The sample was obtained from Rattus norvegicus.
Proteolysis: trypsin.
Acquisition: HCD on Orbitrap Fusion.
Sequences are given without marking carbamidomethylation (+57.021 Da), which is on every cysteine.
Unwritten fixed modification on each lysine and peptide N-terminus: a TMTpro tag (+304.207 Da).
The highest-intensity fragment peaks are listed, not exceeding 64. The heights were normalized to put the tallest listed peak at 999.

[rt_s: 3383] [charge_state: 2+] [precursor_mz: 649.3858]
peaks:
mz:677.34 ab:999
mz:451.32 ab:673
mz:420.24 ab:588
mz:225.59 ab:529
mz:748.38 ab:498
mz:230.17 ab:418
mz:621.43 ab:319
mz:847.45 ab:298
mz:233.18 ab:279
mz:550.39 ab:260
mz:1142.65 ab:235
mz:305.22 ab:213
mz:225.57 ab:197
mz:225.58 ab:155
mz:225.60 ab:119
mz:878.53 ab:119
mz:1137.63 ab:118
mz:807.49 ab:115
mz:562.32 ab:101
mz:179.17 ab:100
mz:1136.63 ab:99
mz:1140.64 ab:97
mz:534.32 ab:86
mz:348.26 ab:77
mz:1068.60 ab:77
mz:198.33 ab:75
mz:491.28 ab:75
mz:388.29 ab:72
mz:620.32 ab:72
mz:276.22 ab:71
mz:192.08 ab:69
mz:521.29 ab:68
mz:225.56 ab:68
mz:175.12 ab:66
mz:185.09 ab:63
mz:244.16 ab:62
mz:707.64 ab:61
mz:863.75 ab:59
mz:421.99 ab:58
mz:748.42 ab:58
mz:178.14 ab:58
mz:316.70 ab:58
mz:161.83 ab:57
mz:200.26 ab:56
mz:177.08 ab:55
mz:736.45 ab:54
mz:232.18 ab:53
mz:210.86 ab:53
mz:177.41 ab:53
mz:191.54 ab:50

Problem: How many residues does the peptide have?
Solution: It contains 7 residues.

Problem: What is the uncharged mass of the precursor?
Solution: The m/z less the proton mass (1.00728), all multiplied by 2, is 1296.757 Da.

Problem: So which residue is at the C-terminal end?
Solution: Lysine, symbol K.

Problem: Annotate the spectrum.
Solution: tag ion 305.22 | b1 420.24 | y1 451.32 | b2 491.28 | a3 534.32 | y2 550.39 | b3 562.32 | y3 621.43 | b4 677.34 | y4 736.45 | b5 748.38 | y5 807.49 | b6 847.45 | y6 878.53

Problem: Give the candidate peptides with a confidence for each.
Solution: DAADAVK
Posterior probability: 99%

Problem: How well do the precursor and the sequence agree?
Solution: The calculated value is m/z 649.3840, and the resulting error is +2.8 ppm.

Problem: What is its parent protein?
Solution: Calcium/calmodulin-dependent protein kinase type IV (Camk4, P13234), residues 136 to 142.

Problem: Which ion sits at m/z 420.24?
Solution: The ion b1 accounts for m/z 420.24: the first residue (D), charge 1+.

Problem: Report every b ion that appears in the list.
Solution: b1, b2, b3, b4, b5 and b6.